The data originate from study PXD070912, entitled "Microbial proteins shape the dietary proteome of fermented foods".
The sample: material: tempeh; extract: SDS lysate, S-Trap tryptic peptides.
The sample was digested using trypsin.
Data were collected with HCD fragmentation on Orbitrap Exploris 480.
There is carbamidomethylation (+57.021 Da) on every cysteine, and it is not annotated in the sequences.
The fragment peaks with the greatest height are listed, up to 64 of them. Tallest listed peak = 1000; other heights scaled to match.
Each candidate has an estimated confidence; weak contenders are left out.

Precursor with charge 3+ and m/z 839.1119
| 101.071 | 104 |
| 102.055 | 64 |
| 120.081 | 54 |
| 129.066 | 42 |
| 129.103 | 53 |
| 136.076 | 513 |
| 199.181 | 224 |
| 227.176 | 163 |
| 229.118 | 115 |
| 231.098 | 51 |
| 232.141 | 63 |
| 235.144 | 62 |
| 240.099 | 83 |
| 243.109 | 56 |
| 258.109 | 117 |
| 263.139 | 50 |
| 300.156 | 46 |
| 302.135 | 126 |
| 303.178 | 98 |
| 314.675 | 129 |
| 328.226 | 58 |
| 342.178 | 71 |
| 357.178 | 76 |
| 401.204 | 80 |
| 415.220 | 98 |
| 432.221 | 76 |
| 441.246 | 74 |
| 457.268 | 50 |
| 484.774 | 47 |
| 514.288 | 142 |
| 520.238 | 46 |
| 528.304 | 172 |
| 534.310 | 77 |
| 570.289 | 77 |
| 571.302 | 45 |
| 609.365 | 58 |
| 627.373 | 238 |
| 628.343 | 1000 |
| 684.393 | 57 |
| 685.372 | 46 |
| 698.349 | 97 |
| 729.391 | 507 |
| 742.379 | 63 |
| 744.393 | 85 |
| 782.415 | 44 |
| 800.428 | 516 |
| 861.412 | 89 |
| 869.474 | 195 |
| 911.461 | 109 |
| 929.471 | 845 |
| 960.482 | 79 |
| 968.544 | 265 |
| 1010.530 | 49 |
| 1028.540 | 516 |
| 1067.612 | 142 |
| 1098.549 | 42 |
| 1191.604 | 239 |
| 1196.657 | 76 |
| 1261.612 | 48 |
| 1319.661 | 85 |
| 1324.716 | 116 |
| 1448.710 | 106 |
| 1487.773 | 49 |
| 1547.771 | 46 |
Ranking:
#1 IITEAVGGQVVEQYVEATPVEAGR (prob. 99%)
PTMs: none
Elemental formula: C110H179N29O38
Precursor mass error: +6.9 ppm
Explained intensity: 88%
Observed mass: 2514.314 Da
Residues the ladder does not order: G8-Q9, P19-V20, G23-R24
Fragment ions:
232.141 y2
303.178 y3
432.221 y4
628.343 y6
314.675 y6^2
729.391 y7
800.428 y8
929.471 y9
1028.540 y10
1191.604 y11
1319.661 y12
1448.710 y13
1547.771 y14
227.176 b2
328.226 b3
457.268 b4
528.304 b5
627.373 b6
684.393 b7
869.474 b9
968.544 b10
1067.612 b11
1196.657 b12
1324.716 b13
1487.773 b14
782.415 y8-H2O
911.461 y9-H2O
1010.530 y10-H2O
609.365 b6-H2O
199.181 a2
129.066 int. AG
229.118 int. VE
231.098 int. TE
235.144 int. YV-CO
240.099 int. EQ-H2O
243.109 int. GGQ
258.109 int. EQ
263.139 int. YV
300.156 int. EAV
302.135 int. TEA
342.178 int. VGGQ
357.178 int. VEQ
401.204 int. TEAV
415.220 int. ITEA
520.238 int. VEQY
101.071 imm Q
102.055 imm E
136.076 imm Y